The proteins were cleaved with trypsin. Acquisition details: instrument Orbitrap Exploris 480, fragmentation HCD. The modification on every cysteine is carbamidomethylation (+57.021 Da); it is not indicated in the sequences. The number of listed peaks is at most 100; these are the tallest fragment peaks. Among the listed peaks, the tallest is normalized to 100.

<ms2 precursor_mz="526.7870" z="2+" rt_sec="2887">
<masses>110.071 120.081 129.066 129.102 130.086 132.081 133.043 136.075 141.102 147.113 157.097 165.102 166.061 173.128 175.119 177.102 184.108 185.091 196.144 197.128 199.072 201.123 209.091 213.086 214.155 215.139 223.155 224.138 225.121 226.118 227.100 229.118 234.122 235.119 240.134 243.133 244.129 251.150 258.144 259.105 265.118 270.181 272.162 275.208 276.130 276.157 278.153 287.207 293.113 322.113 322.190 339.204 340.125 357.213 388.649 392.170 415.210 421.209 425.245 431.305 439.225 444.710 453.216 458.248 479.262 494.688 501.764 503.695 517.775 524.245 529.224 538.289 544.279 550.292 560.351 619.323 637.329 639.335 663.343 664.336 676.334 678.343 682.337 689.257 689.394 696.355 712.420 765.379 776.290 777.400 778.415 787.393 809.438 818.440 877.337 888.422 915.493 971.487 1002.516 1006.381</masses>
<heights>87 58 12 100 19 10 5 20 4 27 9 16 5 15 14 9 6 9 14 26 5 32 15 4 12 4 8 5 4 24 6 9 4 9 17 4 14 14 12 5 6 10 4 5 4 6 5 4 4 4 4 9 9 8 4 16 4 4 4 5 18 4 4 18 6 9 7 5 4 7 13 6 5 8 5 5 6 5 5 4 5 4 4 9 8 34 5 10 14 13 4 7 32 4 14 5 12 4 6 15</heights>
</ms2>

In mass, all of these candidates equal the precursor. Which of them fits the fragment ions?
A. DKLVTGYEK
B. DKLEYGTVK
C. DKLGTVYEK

Chosen: C (DKLGTVYEK). The counts of b and y ions that match are 8 for A, 5 for B and 10 for C.

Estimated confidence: 0.90
Identified fragments: y_1 (147.113) | y_2 (276.157) | y_3 (439.225) | y_4 (538.289) | y_5 (639.335) | y_6 (696.355) | y_7 (809.438) | b_2 (244.129) | b_3 (357.213) | b_5 2+ (258.144) | y_1-H2O (129.102) | y_1-NH3 (130.086) | y_3-H2O (421.209) | y_6-H2O (678.343) | b_2-H2O (226.118) | b_2-NH3 (227.100) | b_3-H2O (339.204) | p-H2O 2+ (517.775) | int. LGT (272.162) | imm Y (136.075)
Likely also present: DLLHPSPEEEKRK [z=3] - b_2 (229.118) | y_3 (431.305) | b_4 (479.262) | y_4 (560.351) | b_6 (663.343) | y_5 (689.394) | y_6 (818.440) | y_7 (915.493) | y_8 (1002.516)